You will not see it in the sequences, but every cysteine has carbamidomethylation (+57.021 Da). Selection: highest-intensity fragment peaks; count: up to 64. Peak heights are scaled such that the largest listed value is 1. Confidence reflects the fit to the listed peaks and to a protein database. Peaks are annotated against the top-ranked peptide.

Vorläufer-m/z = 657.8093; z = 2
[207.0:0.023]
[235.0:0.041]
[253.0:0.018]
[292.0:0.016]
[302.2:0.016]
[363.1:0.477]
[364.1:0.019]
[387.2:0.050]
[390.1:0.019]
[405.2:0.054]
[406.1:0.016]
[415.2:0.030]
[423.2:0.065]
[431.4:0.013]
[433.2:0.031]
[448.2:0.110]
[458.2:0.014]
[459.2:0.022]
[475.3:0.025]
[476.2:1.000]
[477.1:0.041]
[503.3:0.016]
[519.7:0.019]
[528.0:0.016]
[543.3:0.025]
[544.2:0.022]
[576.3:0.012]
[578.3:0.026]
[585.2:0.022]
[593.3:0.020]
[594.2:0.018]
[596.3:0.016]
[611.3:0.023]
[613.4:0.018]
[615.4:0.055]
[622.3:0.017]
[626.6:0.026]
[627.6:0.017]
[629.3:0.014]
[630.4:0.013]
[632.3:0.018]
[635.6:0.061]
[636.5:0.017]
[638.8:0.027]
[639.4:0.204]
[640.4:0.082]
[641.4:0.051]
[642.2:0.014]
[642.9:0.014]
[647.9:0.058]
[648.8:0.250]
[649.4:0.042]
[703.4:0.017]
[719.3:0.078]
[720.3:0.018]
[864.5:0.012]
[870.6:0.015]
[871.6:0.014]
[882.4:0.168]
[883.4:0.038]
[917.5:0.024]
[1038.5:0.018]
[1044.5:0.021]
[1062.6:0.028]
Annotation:
| m/z | ion |
|---|---|
| 719.3 | y6 |
| 882.4 | y7 |
| 433.2 | b4 |
| 1062.6 | b9 |
| 235.0 | y2-H2O |
| 415.2 | b4-H2O |
| 578.3 | b5-H2O |
| 1044.5 | b9-H2O |
| 405.2 | a4 |
| 648.8 | prec-H2O++ |
| 720.3 | y6 iso1 |
| 883.4 | y7 iso1 |
Suggested sequence: EFGVYSELHPH (high)
Molecular formula: C61H83N15O18; Monoisotopic mass: 1313.6041 Da; Error: -0.0 ppm; Share of listed intensity explained: 21%; Bonds covered: 3 of 10; Protein's organism: Thermaerobacillus caldiproteolyticus; Measured neutral mass: 1313.604 Da; Termini: one end was not made by the enzyme; Order not shown by the fragments: E1-V4, S6-H9, P10-H11

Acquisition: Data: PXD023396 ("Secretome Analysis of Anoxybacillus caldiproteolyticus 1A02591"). Taxonomy: Thermaerobacillus caldiproteolyticus. Sample conditions: strain: 1A02591; material: culture supernatant (secretome); medium: casein medium (0.3% casein, 0.2% yeast extract, artificial seawater, pH 7.5); time: 12 h growth at 55°C; extract: TCA/acetone precipitated proteins, trypsin digest; genome: JAEILW000000000. Proteolysis: trypsin. The measurements used LTQ Orbitrap Elite as the mass spectrometer and CID for fragmentation. Fragment m/z values are accurate only to about 0.5.